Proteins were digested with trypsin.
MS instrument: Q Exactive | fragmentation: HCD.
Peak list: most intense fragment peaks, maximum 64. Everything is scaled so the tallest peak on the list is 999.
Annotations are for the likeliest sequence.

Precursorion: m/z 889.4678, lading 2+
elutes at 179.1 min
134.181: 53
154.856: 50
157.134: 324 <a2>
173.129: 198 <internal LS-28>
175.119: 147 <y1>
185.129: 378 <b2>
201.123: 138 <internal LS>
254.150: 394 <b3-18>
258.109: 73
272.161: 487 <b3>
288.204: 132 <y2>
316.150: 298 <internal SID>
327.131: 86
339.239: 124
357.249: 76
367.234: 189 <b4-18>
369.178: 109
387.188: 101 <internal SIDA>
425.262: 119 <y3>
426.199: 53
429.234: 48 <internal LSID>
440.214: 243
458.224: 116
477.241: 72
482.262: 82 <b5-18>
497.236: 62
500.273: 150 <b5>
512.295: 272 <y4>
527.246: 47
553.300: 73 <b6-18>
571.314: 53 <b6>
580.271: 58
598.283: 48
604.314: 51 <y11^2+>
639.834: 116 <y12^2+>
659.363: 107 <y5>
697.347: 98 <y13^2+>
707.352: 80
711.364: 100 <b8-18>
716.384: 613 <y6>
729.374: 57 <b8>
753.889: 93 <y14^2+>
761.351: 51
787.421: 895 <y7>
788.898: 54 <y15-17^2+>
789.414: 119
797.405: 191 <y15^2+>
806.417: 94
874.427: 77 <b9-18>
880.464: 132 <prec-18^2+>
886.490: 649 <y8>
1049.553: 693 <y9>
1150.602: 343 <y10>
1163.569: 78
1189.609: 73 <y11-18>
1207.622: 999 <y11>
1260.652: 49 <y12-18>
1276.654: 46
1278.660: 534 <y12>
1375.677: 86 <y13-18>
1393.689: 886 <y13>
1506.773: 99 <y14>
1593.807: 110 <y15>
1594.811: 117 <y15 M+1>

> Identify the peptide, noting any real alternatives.
ALSIDAGTYVAGFSHLR
Match probability: 99%

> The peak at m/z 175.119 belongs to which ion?
m/z 175.119 = y1; the last residue (R), charge 1+.